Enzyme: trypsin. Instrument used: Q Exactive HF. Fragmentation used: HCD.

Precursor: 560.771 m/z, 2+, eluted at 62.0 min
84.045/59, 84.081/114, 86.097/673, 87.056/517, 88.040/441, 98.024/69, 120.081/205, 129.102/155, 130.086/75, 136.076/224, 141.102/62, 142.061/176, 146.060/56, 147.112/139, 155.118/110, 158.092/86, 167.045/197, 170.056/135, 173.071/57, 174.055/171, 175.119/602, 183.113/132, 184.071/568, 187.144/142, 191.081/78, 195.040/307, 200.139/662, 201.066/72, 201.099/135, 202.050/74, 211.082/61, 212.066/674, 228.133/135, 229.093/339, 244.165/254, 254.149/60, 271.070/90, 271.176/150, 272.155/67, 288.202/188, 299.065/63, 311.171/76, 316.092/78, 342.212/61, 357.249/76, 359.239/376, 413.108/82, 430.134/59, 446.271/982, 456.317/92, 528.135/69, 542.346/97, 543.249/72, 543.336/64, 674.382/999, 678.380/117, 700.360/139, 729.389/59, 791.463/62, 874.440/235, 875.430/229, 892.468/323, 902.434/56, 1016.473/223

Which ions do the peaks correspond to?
[(175.119, "y1"), (288.202, "y2"), (359.239, "y3"), (446.271, "y4"), (674.382, "y6"), (229.093, "b2"), (158.092, "y1-NH3"), (271.176, "y2-NH3"), (342.212, "y3-NH3"), (874.440, "y7-H2O"), (875.430, "y7-NH3"), (211.082, "b2-H2O"), (212.066, "b2-NH3"), (430.134, "b3-NH3"), (87.056, "a1"), (201.099, "a2"), (86.097, "imm. L/I"), (88.040, "imm. D")]

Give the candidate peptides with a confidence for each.
NNW(+31.99)DLSALR, fairly high

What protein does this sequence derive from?
OmpA family protein (PBR_0350, D8DY01), residues 209 to 217.

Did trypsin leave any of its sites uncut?
No missed cleavages.

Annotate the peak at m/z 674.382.
m/z 674.382, ion y6, the last 6 residues (DLSALR), charge 1+.